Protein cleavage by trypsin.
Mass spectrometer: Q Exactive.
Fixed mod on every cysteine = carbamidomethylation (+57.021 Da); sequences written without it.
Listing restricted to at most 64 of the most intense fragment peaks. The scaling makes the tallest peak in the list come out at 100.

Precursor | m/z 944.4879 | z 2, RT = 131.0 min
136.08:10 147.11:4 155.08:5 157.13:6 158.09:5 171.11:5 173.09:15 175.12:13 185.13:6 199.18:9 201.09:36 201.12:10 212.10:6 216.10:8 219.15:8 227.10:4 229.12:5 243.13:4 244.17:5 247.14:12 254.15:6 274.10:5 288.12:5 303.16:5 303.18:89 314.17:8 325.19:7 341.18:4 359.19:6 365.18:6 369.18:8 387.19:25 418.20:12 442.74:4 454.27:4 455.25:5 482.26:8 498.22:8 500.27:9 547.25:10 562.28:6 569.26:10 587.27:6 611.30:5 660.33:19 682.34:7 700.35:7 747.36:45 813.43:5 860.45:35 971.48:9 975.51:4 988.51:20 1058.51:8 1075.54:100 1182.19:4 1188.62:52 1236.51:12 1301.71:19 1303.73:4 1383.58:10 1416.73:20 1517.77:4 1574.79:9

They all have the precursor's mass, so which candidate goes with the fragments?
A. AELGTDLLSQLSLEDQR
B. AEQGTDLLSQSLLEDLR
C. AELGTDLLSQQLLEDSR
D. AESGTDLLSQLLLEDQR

Option A: AELGTDLLSQLSLEDQR. Count the b and y ions that match: 19 for A, 2 for B, 14 for C and 7 for D.

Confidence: 0.99
Peak annotations:
m/z 175.12: y1 +R
m/z 303.18: y2 +Q
m/z 418.20: y3 +D
m/z 547.25: y4 +E
m/z 660.33: y5 +L
m/z 747.36: y6 +S
m/z 860.45: y7 +L
m/z 988.51: y8 +Q
m/z 1075.54: y9 +S
m/z 1188.62: y10 +L
m/z 1301.71: y11 +L
m/z 1416.73: y12 +D
m/z 1517.77: y13 +T
m/z 1574.79: y14 +G
m/z 201.09: b2 +AE
m/z 314.17: b3 +L
m/z 587.27: b6 +GTD
m/z 700.35: b7 +L
m/z 813.43: b8 +L
m/z 158.09: y1-17
m/z 971.48: y8-17
m/z 1058.51: y9-17
m/z 569.26: b6-18
m/z 682.34: b7-18
m/z 173.09: a2
m/z 171.11: int(LG)
m/z 201.12: int(LS)
m/z 216.10: int(SQ)
m/z 229.12: int(DL)
m/z 243.13: int(EL)
m/z 274.10: int(GTD)
m/z 387.19: int(LGTD)